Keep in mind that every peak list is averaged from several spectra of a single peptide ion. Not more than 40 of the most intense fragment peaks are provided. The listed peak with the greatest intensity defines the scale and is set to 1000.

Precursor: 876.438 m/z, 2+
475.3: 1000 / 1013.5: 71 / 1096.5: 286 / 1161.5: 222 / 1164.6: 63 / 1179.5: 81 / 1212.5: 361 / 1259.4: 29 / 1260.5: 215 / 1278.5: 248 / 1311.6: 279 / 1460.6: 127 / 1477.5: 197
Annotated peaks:
mz,ion
475.3,y4
1212.5,y10
1311.6,y11
1260.5,b11-NH3
1477.5,b13
1460.6,b13-NH3
1179.5,b11-H3PO4
1013.5,y9-H3PO4
1164.6,b10
1259.4,b11-H2O
Interpretation: INNVVTT(ph)NNNITVQK (0.65) / INNVVT(ph)TNNNITVQK (0.20)

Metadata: Taxonomy: Plasmodium falciparum. Fragmentation technique: CID. Expect fragment mass errors of up to 0.5 m/z.